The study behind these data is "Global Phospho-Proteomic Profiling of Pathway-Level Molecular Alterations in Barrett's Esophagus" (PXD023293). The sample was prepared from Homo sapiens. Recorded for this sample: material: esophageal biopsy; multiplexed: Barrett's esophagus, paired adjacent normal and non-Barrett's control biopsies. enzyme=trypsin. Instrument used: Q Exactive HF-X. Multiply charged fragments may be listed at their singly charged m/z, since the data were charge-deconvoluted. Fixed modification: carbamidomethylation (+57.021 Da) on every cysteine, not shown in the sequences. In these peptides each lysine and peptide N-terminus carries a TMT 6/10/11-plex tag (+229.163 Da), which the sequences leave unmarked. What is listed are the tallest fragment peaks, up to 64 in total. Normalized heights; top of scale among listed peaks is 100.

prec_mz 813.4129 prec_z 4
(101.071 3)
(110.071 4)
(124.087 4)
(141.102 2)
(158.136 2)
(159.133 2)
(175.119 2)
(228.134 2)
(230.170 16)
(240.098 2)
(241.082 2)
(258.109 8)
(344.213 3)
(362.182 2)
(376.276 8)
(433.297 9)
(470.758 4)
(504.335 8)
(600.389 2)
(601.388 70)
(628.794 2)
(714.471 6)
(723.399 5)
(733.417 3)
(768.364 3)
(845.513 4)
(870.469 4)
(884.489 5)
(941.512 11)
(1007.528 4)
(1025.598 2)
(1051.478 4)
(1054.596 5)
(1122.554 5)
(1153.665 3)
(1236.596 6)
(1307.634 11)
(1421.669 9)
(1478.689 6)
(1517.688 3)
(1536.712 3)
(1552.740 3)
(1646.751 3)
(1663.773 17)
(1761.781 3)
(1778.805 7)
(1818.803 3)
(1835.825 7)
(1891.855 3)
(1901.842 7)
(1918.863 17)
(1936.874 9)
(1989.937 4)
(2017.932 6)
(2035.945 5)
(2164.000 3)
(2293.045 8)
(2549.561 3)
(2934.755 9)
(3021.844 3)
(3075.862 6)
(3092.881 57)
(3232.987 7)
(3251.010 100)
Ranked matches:
1. GGPPGQFHDNANGGQN(+0.98)GTVQEIMIPAGK [0.95]
Theoretical neutral mass: 3249.6243 Da
Share of listed intensity explained: 52%
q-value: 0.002
Protein: Far upstream element-binding protein 2 (KHSRP, Q92945)
Species: Homo sapiens
Precursor neutral mass: 3249.622 Da
Order not fixed by the main ion series: G1-G2, P3-Q6
Fragment annotation: 601.388 y4 | 1918.863 b18-H2O | 1663.773 b15 | 230.170 whole tag | 1307.634 b11 | 1421.669 b12 | 433.297 y2 | 1936.874 b18 | 504.335 y3 | 258.109 internal QE | 2293.045 b21 | 376.276 y1 | 1778.805 b16 | 1835.825 b17 | 1236.596 b10 | 1478.689 b13 | 714.471 y5 | 2017.932 b19-H2O | 2035.945 b19 | 1122.554 b9 | 723.399 b6 | 870.469 b7 | 845.513 y6 | 1007.528 b8 | 110.071 imm. H | 2164.000 b20 | 1818.803 b17-NH3 | 344.213 b2 | 768.364 b14²⁺ | 1646.751 b15-NH3 | 1761.781 b16-NH3 | 101.071 imm. Q | 228.134 internal VQ | 240.098 internal QE-H2O